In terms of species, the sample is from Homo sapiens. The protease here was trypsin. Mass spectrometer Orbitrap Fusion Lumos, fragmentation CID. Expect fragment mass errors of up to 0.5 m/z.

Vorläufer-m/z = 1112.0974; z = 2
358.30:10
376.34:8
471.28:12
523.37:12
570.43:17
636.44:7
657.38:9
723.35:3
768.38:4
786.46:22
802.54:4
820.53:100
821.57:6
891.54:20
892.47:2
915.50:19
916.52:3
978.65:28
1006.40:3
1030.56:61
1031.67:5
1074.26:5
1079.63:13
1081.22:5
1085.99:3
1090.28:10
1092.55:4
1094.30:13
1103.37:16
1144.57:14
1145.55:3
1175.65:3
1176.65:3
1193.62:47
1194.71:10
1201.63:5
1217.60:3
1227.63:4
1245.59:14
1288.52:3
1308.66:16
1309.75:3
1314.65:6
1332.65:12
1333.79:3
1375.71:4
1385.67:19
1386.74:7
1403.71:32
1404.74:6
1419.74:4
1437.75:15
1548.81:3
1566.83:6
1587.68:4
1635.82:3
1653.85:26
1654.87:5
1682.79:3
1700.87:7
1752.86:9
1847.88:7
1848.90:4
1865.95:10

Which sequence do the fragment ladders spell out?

The precursor has m/z 1112.0974 and charge 2+, which gives a neutral mass of 2222.180 Da.

y series from the C-terminal end, starting value H2O + H+ (19.018):
y1 376.34: +357.32 = K(+229.16)
y2 523.37: +147.03 = F
y3 636.44: +113.07 = L/I
y4 723.35: +86.91 = S
y5 820.53: +97.18 = P
y6 891.54: +71.01 = A
y7 978.65: +87.11 = S
y8 1079.63: +100.98 = T
y9 1193.62: +113.99 = N
y10 1308.66: +115.04 = D
y11 1437.75: +129.09 = E
y12 1566.83: +129.08 = E
y13 1653.85: +87.02 = S
y14 1752.86: +99.01 = V
y15 1865.95: +113.09 = L/I
Delta mass, final y ion to intact peptide (MH+): 357.24 = Q with the terminal +229.16

b ions in order from the N-terminus, measured from a proton (1.007):
b2 471.28: +470.27 = a gap that could be L/I + Q, after taking off the terminal +229.16
b3 570.43: +99.15 = V
b4 657.38: +86.95 = S
b5 786.46: +129.08 = E
b6 915.50: +129.04 = E
b7 1030.56: +115.06 = D
b8 1144.57: +114.01 = N
b9 1245.59: +101.02 = T
b10 1332.65: +87.06 = S
b11 1403.71: +71.06 = A
b13 1587.68: +183.97 = a gap that could be A + L/I, or P + S
b14 1700.87: +113.19 = L/I
b15 1847.88: +147.01 = F
(MH+ - H2O) less the final b ion: 357.30 = K(+229.16)

For the matched peptide, (tmt)-QLVSEEDNTSAPSLFK(tmt), the calculated mass is 2222.184 Da. Caveat: nothing in these steps tells L from I.

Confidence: almost certain, 99%
Labelled peaks:
358.30  b1 or y1-H2O
376.34  y1
471.28  b2
523.37  y2
570.43  b3
636.44  y3
657.38  b4
723.35  y4
768.38  b5-H2O
786.46  b5
802.54  y5-H2O
820.53  y5
821.57  y5 M+1
891.54  y6
892.47  y6 M+1
915.50  b6
916.52  b6 M+1
978.65  y7
1030.56  b7
1031.67  b7 M+1
1079.63  y8
1103.37  precursor-H2O^2+
1144.57  b8
1145.55  b8 M+1
1175.65  y9-H2O
1176.65  y9-NH3
1193.62  y9
1194.71  y9 M+1
1217.60  a9
1227.63  b9-H2O
1245.59  b9
1308.66  y10
1309.75  y10 M+1
1314.65  b10-H2O
1332.65  b10
1333.79  b10 M+1
1375.71  a11
1385.67  b11-H2O
1403.71  b11
1404.74  b11 M+1
1419.74  y11-H2O
1437.75  y11
1548.81  y12-H2O
1566.83  y12
1587.68  b13
1635.82  y13-H2O
1653.85  y13
1654.87  y13 M+1
1682.79  b14-H2O
1700.87  b14
1752.86  y14
1847.88  b15
1865.95  y15